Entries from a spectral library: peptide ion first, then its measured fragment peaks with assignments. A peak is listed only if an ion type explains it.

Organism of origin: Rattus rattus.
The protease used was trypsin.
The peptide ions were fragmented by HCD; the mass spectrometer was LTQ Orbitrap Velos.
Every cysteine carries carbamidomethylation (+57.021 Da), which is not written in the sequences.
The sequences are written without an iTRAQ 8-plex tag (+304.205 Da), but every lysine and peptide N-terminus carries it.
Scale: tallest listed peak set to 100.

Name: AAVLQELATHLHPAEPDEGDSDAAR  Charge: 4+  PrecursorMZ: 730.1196
> peak 101.071 I=8 imm. Q
> peak 102.055 I=6 imm. E
> peak 110.071 I=26 imm. H
> peak 141.102 I=8 int(PA-CO)
> peak 169.097 I=11 int(PA)
> peak 175.119 I=13 y1
> peak 185.092 I=5 int(PD-CO)
> peak 213.087 I=10 int(PD)
> peak 223.155 I=4 int(HL-CO)
> peak 235.119 I=4 int(HP)
> peak 239.114 I=4 int(TH)
> peak 242.150 I=11 int(LQ)
> peak 251.150 I=8 int(HL)
> peak 258.108 I=8 int(QE)
> peak 298.140 I=11 int(PAE)
> peak 305.209 I=4 whole tag
> peak 310.151 I=8 int(ATH)
> peak 317.193 I=29 y3
> peak 352.198 I=6 int(THL)
> peak 371.195 I=6 int(LQE)
> peak 376.247 I=29 b1
> peak 419.288 I=5 a2
> peak 423.235 I=8 int(LATH)
> peak 447.284 I=74 b2
> peak 489.258 I=4 int(THLH)
> peak 516.714 I=9 y10 2+
> peak 518.358 I=12 a3
> peak 519.252 I=31 y5
> peak 546.353 I=100 b3
> peak 634.279 I=5 y6
> peak 659.436 I=28 b4
> peak 660.883 I=6 b10-H2O 2+
> peak 669.887 I=8 b10 2+
> peak 691.301 I=25 y7
> peak 726.427 I=9 b11 2+
> peak 787.497 I=13 b5
> peak 794.959 I=6 b12 2+
> peak 795.459 I=7 b12 2+ M+1
> peak 802.336 I=6 y8-H2O
> peak 820.343 I=25 y8
> peak 916.537 I=18 b6
> peak 935.372 I=15 y9
> peak 1032.424 I=34 y10
> peak 1100.667 I=4 b8
> peak 1183.698 I=4 b9-H2O
> peak 1201.708 I=5 b9
> peak 1329.561 I=20 y13
P(correct): 99%

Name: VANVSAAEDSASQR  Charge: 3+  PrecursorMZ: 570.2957
> peak 102.055 I=6 imm. E
> peak 131.082 I=8 int(SA-CO)
> peak 158.092 I=7 y1-NH3
> peak 159.076 I=11 int(SA)
> peak 173.092 I=8 int(AE-CO)
> peak 175.119 I=25 y1
> peak 186.087 I=9 int(AN)
> peak 201.087 I=9 int(AE)
> peak 216.098 I=8 int(SQ)
> peak 227.066 I=3 int(ED-H2O)
> peak 245.078 I=3 int(ED)
> peak 286.151 I=8 y2-NH3
> peak 303.178 I=6 y2
> peak 305.210 I=12 whole tag
> peak 316.114 I=4 int(AED)
> peak 373.182 I=7 y3-NH3
> peak 376.283 I=11 a1
> peak 390.210 I=13 y3
> peak 404.278 I=76 b1
> peak 461.246 I=11 y4
> peak 475.315 I=44 b2
> peak 530.267 I=6 y5-H2O
> peak 548.278 I=44 y5
> peak 561.363 I=7 a3
> peak 589.358 I=100 b3
> peak 645.296 I=3 y6-H2O
> peak 660.431 I=5 a4
> peak 663.306 I=26 y6
> peak 688.426 I=11 b4
> peak 757.448 I=17 b5-H2O
> peak 774.339 I=6 y7-H2O
> peak 775.455 I=6 b5
> peak 792.349 I=13 y7
> peak 846.493 I=4 b6
> peak 863.387 I=14 y8
> peak 934.423 I=8 y9
> peak 1021.455 I=7 y10
P(correct): 99%

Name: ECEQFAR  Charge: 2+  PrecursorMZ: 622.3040
> peak 101.071 I=15 imm. Q
> peak 102.055 I=32 imm. E
> peak 112.087 I=17 imm. R-NH3
> peak 133.043 I=17 imm. C(cam)
> peak 158.092 I=55 y1-NH3
> peak 175.119 I=100 y1
> peak 229.130 I=19 y2-NH3
> peak 246.156 I=18 y2
> peak 376.199 I=7 y3-NH3
> peak 393.224 I=10 y3
> peak 418.139 I=16 int(CEQ)
> peak 434.252 I=43 b1
> peak 503.272 I=13 y4-H2O
> peak 521.283 I=11 y4
> peak 566.287 I=9 a2
> peak 594.284 I=11 b2
P(correct): 99%

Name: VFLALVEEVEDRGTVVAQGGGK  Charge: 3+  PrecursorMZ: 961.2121
> peak 101.072 I=4 imm. Q
> peak 298.214 I=4 int(LAL)
> peak 305.210 I=25 whole tag
> peak 332.197 I=14 int(FLA)
> peak 376.283 I=21 a1
> peak 404.279 I=100 b1
> peak 451.314 I=12 y1
> peak 523.351 I=16 a2
> peak 551.347 I=46 b2
> peak 565.359 I=5 y3
> peak 580.340 I=5 y10-H2O 2+
> peak 622.381 I=8 y4
> peak 636.435 I=8 a3
> peak 664.430 I=28 b3
> peak 667.397 I=7 y11 2+
> peak 735.470 I=27 b4
> peak 821.477 I=6 y6
> peak 848.552 I=10 b5
> peak 947.622 I=5 b6
P(correct): 99%

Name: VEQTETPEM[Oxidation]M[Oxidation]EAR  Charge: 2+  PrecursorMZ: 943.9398
> peak 102.055 I=18 imm. E
> peak 112.087 I=15 imm. R-NH3
> peak 158.092 I=56 y1-NH3
> peak 175.119 I=93 y1
> peak 229.130 I=23 y2-NH3
> peak 246.156 I=100 y2
> peak 305.209 I=25 whole tag
> peak 375.198 I=19 y3
> peak 376.283 I=26 a1
> peak 404.279 I=81 b1
> peak 458.238 I=14 y4-CH4SO
> peak 533.321 I=28 b2
> peak 661.378 I=15 b3
P(correct): 99%